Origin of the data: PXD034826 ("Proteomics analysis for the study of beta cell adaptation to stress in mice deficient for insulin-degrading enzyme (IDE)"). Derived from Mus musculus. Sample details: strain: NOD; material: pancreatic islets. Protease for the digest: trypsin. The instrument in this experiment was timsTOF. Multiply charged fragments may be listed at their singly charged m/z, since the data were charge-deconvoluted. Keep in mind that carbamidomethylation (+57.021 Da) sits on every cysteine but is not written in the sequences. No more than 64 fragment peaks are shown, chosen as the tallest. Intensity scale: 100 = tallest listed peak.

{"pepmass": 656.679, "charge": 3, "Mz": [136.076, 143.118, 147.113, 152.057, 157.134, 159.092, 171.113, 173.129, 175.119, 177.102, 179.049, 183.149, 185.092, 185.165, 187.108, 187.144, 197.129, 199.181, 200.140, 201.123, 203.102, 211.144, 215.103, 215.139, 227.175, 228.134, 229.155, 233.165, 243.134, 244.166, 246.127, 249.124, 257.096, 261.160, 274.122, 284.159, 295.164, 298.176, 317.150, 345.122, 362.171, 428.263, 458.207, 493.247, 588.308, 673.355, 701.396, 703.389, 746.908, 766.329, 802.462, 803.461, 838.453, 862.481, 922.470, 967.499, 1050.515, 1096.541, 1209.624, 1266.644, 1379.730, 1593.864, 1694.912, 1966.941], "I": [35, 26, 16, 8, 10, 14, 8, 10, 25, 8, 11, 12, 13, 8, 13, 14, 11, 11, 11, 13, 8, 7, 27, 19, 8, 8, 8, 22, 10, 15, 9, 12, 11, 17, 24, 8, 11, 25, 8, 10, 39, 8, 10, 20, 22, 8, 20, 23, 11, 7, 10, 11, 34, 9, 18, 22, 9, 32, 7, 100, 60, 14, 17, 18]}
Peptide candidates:
1. ICTTLIGLEEHLNALDR | 0.99
PTMs: only the fixed ones
Explained intensity: 38%
Bond coverage: 12 of 16
Taxon: Mus musculus
Residues the ladder does not order: I1-C2, N13-D16
Peak annotations: 1266.644 y11; 1379.730 y12; 838.453 y7; 1096.541 y9; 175.119 y1; 274.122 b2; 588.308 y5; 967.499 y8; 701.396 y6; 1694.912 y15; 1593.864 y14; 746.908 y13²⁺; 458.207 b4-H2O; 246.127 a2; 1209.624 y10